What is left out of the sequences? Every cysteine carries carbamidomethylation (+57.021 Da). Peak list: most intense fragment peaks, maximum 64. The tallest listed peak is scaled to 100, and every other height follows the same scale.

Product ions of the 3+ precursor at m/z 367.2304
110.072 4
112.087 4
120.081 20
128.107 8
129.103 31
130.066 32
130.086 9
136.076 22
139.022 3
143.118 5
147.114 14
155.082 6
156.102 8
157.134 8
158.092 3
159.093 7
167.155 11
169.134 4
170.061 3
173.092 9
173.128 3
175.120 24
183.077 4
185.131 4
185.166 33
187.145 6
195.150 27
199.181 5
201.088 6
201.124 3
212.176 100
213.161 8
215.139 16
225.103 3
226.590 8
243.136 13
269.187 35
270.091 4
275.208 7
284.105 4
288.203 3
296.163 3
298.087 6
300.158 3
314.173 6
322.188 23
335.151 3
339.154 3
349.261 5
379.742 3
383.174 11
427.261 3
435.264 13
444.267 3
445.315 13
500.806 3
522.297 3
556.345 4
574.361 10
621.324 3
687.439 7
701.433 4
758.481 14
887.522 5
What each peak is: 147.114 = y1 +K | 275.208 = y2 +K | 445.315 = y4 +GL | 574.361 = y5 +E | 687.439 = y6 +L | 758.481 = y7 +A | 379.742 = y7(2+) | 887.522 = y8 +E | 444.267 = y8(2+) | 500.806 = y9(2+) +L | 213.161 = b2 +VL | 129.103 = y1-18 | 130.086 = y1-17 | 556.345 = y5-18 | 435.264 = y8-18(2+) | 195.150 = b2-18 | 185.166 = a2 | 296.163 = int(LEA-18) | 300.158 = int(LEG) | 314.173 = int(LEA)
First choice: VLEALEGLKK
Confidence: very strong, 99%
Mods: none
Chemical formula: C50H90N12O15
Order taken from the database: G7-L8

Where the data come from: In terms of species, the sample is from Arabidopsis thaliana. Recorded for this sample: strain: Col-0; genotype: wild type; treatment: 15N metabolic labelling. Digested with trypsin. Instrument: Orbitrap Exploris 240; fragmentation: HCD.